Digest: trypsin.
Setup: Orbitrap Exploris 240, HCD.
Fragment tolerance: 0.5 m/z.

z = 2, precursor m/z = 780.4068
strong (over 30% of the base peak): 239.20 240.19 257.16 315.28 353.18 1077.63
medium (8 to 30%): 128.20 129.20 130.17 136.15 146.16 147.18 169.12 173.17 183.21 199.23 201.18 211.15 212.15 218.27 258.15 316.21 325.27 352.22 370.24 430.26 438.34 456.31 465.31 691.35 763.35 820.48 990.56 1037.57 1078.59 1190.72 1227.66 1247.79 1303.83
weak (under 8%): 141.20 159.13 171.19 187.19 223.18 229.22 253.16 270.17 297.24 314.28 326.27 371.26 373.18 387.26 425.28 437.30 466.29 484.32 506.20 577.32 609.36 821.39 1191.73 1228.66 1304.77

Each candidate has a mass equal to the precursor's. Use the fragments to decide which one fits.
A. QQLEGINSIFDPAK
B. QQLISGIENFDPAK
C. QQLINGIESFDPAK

Choice B (QQLISGIENFDPAK). b and y ions with a match: 9 for A, 13 for B and 10 for C.

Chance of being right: 99%
Fragment assignments: 315.28 (y3); 240.19 (b2-NH3); 353.18 (b3-NH3); 239.20 (b2-H2O); 1077.63 (y10); 257.16 (b2); 352.22 (b3-H2O); 129.20 (y1-H2O); 201.18 (y2-NH3); 370.24 (b3); 147.18 (y1); 990.56 (y9); 1078.59 (y10 isotope); 430.26 (y4); 1190.72 (y11); 218.27 (y2); 691.35 (y6); 820.48 (y7); 1227.66 (b11-H2O); 465.31 (b4-H2O); 1303.83 (y12); 297.24 (y3-H2O); 609.36 (b6-H2O); 577.32 (y5); 229.22 (a2); 1304.77 (y12 isotope); 371.26 (b3 isotope); 821.39 (y7 isotope); 1191.73 (y11 isotope)